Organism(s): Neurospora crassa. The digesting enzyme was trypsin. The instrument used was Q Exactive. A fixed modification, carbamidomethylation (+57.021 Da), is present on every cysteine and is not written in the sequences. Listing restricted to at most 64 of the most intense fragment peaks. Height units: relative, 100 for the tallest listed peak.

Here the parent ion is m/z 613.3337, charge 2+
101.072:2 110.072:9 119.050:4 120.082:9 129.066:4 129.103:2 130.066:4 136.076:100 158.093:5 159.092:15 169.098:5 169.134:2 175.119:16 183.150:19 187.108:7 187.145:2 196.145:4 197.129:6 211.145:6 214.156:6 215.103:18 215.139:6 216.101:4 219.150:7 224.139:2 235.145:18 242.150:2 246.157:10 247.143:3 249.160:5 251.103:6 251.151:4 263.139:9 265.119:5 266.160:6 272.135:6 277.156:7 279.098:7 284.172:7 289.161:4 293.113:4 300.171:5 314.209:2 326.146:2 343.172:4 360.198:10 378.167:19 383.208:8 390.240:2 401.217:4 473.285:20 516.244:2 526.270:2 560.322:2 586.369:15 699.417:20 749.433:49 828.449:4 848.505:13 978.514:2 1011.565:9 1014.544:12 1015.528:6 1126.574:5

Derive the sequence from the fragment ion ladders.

In neutral form, the 2+ precursor at m/z 613.3337 has a mass of 1224.653 Da.

The y ions, taken from the C-terminus, build up from water plus a proton (19.018):
y1 175.119: +156.101 = R
y2 289.161: +114.042 = N
y3 360.198: +71.037 = A
y4 473.285: +113.087 = L/I
y5 586.369: +113.084 = L/I
y6 749.433: +163.064 = Y
y7 848.505: +99.072 = V
y8 1011.565: +163.060 = Y
Last y ion to whole peptide (MH+): 214.10 = perhaps D + V (order unknown)

b ladder, read from the N-terminal end, beginning with a proton (1.007):
b2 215.103: +214.096 = perhaps D + V (order unknown)
b3 378.167: +163.064 = Y

Putting the steps together: <gap 214.096>YVYLLANR. This is not a full sequence. L = Leu or Ile.

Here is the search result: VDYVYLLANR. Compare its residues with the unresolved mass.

214.096 = VD (calculated 214.095)
Calculated mass 1224.650 Da; observed 1224.653 Da.

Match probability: 99%
Annotated peaks:
175.119 → y1
289.161 → y2
360.198 → y3
473.285 → y4
586.369 → y5
749.433 → y6
848.505 → y7
1011.565 → y8
215.103 → b2
378.167 → b3
158.093 → y1-NH3
272.135 → y2-NH3
343.172 → y3-NH3
187.108 → a2
235.145 → YV-CO internal
249.160 → YL-CO internal
251.103 → DY-CO internal
263.139 → YV internal
277.156 → YL internal
279.098 → DY internal
390.240 → YLL internal
136.076 → imm. Y